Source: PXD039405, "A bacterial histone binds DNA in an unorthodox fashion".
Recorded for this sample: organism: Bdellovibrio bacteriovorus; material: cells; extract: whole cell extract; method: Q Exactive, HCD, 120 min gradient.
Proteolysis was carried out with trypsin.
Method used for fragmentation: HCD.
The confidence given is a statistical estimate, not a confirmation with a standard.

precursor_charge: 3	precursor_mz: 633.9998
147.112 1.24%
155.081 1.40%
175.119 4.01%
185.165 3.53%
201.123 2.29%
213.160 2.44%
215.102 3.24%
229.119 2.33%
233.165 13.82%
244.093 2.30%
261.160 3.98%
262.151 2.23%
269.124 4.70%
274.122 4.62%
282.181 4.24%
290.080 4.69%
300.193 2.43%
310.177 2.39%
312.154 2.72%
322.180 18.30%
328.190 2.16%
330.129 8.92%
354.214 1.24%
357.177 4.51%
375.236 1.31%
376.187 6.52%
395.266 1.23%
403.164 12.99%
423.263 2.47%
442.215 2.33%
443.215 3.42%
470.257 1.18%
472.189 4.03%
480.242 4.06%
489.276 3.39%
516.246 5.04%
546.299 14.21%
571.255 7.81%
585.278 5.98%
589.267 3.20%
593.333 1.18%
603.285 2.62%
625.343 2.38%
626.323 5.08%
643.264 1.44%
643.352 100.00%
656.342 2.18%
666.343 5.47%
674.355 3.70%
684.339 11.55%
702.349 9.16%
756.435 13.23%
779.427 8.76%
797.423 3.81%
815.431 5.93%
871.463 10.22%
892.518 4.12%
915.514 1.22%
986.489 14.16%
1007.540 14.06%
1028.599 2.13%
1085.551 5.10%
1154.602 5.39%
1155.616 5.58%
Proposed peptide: LC(cam)ELSVIVDDLPGNLSR - 0.99
Elemental formula: C81H138N22O28S
Precursor mass error: +0.2 ppm
Share of listed intensity explained: 70%
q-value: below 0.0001
Fragment ions: 643.35 (y6), 322.18 (y6 2+), 546.30 (y5), 986.49 (y9), 756.44 (y7), 403.16 (b3), 684.34 (b6-H2O), 871.46 (y8), 702.35 (b6), 330.13 (int VDD), 815.43 (b7), 1085.55 (y10), 626.32 (y6-NH3), 516.25 (b4), 269.12 (int PGN), 290.08 (int C(cam)E), 274.12 (b2), 282.18 (int LSV-H2O), 175.12 (y1), 797.42 (b7-H2O), 674.36 (a6), 185.17 (int VI-CO), 443.22 (int IVDD), 489.28 (y4), 215.10 (int VD), 603.29 (b5), 213.16 (int VI), 300.19 (int LSV), 625.34 (y6-H2O), 229.12 (int DL), 201.12 (int LS), 262.15 (y2), 155.08 (int PG), 375.24 (y3)
Likely interfering peptide: IFDIINELYK [z=2] - 147.11 (y1), 261.16 (b2), 310.18 (y2), 376.19 (b3), 423.26 (y3), 666.34 (y5), 779.43 (y6), 892.52 (y7), 1007.54 (y8), 1154.60 (y9)